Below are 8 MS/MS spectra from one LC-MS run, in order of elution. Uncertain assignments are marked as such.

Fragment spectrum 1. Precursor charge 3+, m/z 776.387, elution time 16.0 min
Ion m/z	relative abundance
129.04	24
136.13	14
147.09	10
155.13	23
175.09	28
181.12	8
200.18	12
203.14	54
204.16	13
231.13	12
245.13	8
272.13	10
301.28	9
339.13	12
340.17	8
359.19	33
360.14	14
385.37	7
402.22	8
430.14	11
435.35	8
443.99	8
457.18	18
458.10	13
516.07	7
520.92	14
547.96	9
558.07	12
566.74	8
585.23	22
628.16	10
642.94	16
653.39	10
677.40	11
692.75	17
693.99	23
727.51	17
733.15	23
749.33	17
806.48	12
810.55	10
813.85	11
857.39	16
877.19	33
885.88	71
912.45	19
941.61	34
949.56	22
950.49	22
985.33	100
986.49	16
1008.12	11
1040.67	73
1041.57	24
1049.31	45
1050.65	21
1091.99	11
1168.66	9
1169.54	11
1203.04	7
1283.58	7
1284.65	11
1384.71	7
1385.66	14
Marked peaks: 136.13 = Imm-Y, 175.09 = y1, 203.14 = a2, 231.13 = b2, 339.13 = y6^2+, 359.19 = b3, 402.22 = a4, 430.14 = b4, 457.18 = y4, 520.92 = y9^2+, 558.07 = b5, 677.40 = y6, 692.75 = y12^2+, 749.33 = y13^2+, 806.48 = y7, 813.85 = y14^2+, 857.39 = y15^2+, 877.19 = y8, 885.88 = y16^2+, 949.56 = y17^2+, 985.33 = y18^2+, 1040.67 = y9, 1041.57 = y9 iso1, 1049.31 = y19^2+, 1168.66 = y10, 1283.58 = y11, 1384.71 = y12
Candidate: VMQAQGSQLTN(deam)KYAEGYPGKR
Estimated probability: 0.90
Elemental formula: C100H159N29O33S

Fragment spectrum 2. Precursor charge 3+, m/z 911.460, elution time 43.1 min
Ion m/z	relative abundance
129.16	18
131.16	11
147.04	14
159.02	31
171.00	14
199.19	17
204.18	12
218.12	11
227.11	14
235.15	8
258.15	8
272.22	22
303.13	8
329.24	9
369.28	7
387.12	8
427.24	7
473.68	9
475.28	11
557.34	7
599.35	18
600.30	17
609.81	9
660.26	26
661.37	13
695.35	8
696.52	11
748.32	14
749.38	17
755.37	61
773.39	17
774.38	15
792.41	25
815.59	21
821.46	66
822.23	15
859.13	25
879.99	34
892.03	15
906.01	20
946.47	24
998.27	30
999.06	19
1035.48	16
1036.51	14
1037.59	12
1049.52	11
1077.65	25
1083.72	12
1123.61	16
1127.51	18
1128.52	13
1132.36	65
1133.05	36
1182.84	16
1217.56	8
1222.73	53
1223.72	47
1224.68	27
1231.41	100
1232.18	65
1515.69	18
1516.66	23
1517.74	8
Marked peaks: 129.16 = y1-H2O, 131.16 = a2, 147.04 = y1, 159.02 = b2, 218.12 = y2, 272.22 = b3, 329.24 = y3-NH3, 369.28 = b4, 387.12 = y7^2+, 473.68 = b9^2+, 475.28 = y4, 660.26 = y6, 661.37 = y6 iso1, 755.37 = y19^3+ or y7-H2O, 773.39 = y7, 815.59 = y14^2+, 821.46 = y21^3+, 859.13 = y22^3+, 946.47 = b9, 1035.48 = y9, 1083.72 = y18^2+, 1132.36 = y19^2+, 1182.84 = y20^2+, 1217.56 = b11, 1231.41 = y21^2+, 1515.69 = y13
Candidate: SALPTPHEIR(cit)NHLDDYVIGQEQAK
Estimated probability: 0.55
Alternative assignments: SALPTPHEIRN(deam)HLDDYVIGQEQAK 0.35

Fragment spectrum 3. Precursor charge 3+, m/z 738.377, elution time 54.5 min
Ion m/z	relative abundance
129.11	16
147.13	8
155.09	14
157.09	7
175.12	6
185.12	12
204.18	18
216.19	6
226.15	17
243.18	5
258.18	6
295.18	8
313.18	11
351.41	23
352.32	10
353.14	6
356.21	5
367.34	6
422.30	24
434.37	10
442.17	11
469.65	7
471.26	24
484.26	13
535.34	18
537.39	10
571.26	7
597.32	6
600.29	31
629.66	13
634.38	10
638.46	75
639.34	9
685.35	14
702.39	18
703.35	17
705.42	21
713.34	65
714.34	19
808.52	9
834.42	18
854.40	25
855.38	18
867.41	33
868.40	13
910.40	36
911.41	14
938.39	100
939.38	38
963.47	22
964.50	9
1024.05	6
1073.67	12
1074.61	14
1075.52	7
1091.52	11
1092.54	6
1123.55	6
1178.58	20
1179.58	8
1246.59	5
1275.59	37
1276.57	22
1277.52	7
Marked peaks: 129.11 = a1 or y1-H2O, 147.13 = y1, 204.18 = y2, 356.21 = b3, 422.30 = y4, 434.37 = b8^2+, 469.65 = b9^2+, 471.26 = b4, 535.34 = y5, 537.39 = y10-H2O^2+, 600.29 = b5, 634.38 = y6, 638.46 = y12^2+, 685.35 = a6, 702.39 = y14^2+, 705.42 = y7, 713.34 = b6, 714.34 = b6 iso1, 834.42 = y8, 867.41 = b8, 868.40 = b8 iso1, 938.39 = b9, 939.38 = b9 iso1, 963.47 = y9, 964.50 = y9 iso1, 1091.52 = y10, 1092.54 = y10 iso1, 1178.58 = y11, 1179.58 = y11 iso1, 1275.59 = y12, 1276.57 = y12 iso1
Candidate: RQAN(deam)ELPGAPSQEEAVIAFGK
Estimated probability: 0.90
Alternative assignments: RQ(deam)ANELPGAPSQEEAVIAFGK 0.10
Elemental formula: C96H153N27O33

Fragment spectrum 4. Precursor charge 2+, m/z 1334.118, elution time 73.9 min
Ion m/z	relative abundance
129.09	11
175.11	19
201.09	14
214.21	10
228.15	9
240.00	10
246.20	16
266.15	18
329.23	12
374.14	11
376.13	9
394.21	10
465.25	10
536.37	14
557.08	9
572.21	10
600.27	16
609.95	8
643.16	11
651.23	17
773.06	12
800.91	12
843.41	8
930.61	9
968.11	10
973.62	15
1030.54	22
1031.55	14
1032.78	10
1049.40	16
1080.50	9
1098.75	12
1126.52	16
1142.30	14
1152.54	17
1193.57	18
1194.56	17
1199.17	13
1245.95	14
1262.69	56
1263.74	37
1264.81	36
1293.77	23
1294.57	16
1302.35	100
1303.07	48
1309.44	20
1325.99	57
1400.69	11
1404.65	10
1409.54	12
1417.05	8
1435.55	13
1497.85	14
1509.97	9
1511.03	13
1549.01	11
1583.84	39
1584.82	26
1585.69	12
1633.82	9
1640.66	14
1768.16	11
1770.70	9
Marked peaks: 175.11 = y1, 228.15 = y2-H2O, 246.20 = y2, 266.15 = b2, 374.14 = y3, 376.13 = b3-H2O, 394.21 = b3, 465.25 = b4, 536.37 = b5, 600.27 = y5, 651.23 = b6, 973.62 = y8, 1030.54 = y9, 1031.55 = y9 iso1, 1193.57 = y10, 1770.70 = b16-H2O
Candidate: HQQAADNNMEFANYGPFELLQAR as its M+3 isotope
Estimated probability: 0.75
Alternative assignments: HQQAADNNMEFAN(deam)YGPFELLQAR as its M+2 isotope 0.10; HQQAADN(deam)NMEFANYGPFELLQAR as its M+2 isotope 0.05; HQQAADNN(deam)MEFANYGPFELLQAR as its M+2 isotope 0.05

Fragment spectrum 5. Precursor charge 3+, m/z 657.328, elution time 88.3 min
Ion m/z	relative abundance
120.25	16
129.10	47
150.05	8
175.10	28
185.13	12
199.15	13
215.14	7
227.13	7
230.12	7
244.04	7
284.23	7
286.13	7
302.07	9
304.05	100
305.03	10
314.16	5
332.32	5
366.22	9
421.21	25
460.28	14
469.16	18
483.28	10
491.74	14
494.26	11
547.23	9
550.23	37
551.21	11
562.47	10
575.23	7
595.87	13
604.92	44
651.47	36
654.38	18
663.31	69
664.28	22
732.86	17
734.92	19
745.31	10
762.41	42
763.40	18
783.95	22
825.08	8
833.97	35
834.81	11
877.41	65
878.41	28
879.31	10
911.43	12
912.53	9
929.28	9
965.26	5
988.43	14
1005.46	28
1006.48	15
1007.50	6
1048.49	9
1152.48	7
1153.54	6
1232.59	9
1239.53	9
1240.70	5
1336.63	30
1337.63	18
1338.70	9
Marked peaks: 175.10 = y1, 286.13 = b2-H2O, 304.05 = b2, 332.32 = y5^2+, 366.22 = b6^2+, 421.21 = y3, 483.28 = b8^2+, 494.26 = y8-H2O^2+, 547.23 = b9^2+, 550.23 = y4, 551.21 = y4 iso1, 595.87 = b10-H2O^2+, 604.92 = b10^2+, 651.47 = precursor-H2O^3+, 654.38 = b11^2+, 663.31 = y5, 664.28 = y5 iso1, 732.86 = y12^2+, 745.31 = y6-NH3, 762.41 = y6, 763.40 = y6 iso1, 825.08 = y14-H2O^2+, 833.97 = y14^2+, 877.41 = y7, 878.41 = y7 iso1, 965.26 = b8, 988.43 = y8-NH3, 1005.46 = y8, 1006.48 = y8 iso1, 1152.48 = y9, 1153.54 = y9 iso1, 1239.53 = y10, 1240.70 = y10 iso1, 1336.63 = y11, 1337.63 = y11 iso1
Candidate: (carb)-METTKPSFQDVLEFVR
Estimated probability: 0.55

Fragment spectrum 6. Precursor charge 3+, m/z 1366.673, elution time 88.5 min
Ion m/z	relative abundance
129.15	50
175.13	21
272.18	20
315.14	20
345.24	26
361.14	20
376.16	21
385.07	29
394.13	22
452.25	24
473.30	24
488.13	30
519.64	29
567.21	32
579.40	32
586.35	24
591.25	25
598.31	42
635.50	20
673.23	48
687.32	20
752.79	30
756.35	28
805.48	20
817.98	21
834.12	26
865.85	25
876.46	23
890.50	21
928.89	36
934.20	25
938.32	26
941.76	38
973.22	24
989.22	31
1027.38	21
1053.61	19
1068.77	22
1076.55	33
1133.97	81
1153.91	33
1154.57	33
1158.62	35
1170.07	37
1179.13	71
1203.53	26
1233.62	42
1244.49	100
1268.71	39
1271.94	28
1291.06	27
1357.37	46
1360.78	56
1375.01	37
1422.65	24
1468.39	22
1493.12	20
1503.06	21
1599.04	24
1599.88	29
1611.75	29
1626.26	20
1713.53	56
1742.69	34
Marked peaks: 129.15 = y1-H2O, 361.14 = y3, 473.30 = y4-NH3, 488.13 = b5, 579.40 = b13^2+, 591.25 = y5, 673.23 = b7, 687.32 = y6-NH3, 756.35 = b16^2+, 805.48 = y7, 876.46 = y8, 1170.07 = b34^3+ or y21-H2O^2+, 1179.13 = y21^2+, 1203.53 = b35^3+, 1244.49 = y22^2+, 1360.78 = precursor-H2O^3+, 1611.75 = b31^2+, 1713.53 = y32^2+
Candidate: TGDVDGKPAAGGMLLQVMPAQN(deam)AQQDDFDHLATLTETIK
Estimated probability: 0.30
Alternative assignments: TGDVDGKPAAGGMLLQVMPAQNAQQDDFDHLATLTETIK as its M+1 isotope 0.20; TGDVDGKPAAGGMLLQVMPAQNAQQ(deam)DDFDHLATLTETIK 0.15; TGDVDGKPAAGGMLLQVMPAQNAQ(deam)QDDFDHLATLTETIK 0.15

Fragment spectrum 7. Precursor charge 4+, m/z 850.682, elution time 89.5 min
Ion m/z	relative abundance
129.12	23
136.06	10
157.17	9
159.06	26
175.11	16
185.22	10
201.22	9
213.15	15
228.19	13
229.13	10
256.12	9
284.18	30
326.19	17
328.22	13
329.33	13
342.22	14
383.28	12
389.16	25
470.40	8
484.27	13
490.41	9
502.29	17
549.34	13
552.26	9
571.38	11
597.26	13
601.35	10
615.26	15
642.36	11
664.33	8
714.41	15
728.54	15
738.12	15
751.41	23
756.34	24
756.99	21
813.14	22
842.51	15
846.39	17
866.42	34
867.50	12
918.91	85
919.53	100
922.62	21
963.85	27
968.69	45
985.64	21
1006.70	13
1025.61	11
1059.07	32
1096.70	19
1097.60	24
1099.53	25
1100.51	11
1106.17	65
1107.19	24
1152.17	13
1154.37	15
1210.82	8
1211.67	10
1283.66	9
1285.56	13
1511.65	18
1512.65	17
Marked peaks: 157.17 = y1-H2O, 159.06 = Imm-W, 175.11 = y1, 284.18 = b3, 383.28 = b4, 490.41 = y8^2+, 549.34 = y4, 642.36 = b11^2+, 664.33 = y5, 751.41 = y6, 842.51 = y14^2+, 846.39 = precursor-H2O^4+, 866.42 = y7, 867.50 = y7 iso1, 985.64 = y17^2+, 1006.70 = y25^3+, 1059.07 = y18^2+, 1096.70 = b19^2+, 1097.60 = b10, 1152.17 = y19^2+, 1154.37 = b20^2+, 1283.66 = b11
Candidate: LGIVKPWN(deam)STWFANTKEFADNLDSDFKVR
Estimated probability: 0.90
Elemental formula: C157H231N39O46

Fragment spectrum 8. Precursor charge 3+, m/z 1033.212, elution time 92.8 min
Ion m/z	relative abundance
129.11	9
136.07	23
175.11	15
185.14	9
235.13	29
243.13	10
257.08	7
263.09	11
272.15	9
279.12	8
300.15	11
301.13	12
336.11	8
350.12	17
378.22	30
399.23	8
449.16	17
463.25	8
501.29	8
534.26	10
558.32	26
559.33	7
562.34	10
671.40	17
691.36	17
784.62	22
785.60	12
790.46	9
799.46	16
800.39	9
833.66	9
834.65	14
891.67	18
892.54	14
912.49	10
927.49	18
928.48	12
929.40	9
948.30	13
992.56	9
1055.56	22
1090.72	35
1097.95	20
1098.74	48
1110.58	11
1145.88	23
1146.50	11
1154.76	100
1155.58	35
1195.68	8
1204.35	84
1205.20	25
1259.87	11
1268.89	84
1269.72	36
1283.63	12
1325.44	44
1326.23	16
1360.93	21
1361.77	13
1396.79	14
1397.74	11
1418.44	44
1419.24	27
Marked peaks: none made
Candidate: unknown

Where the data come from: The digestion used trypsin. Instrument = Orbitrap Fusion; fragmentation = HCD. Fragments were measured at unit resolution, so match them within 0.5 m/z.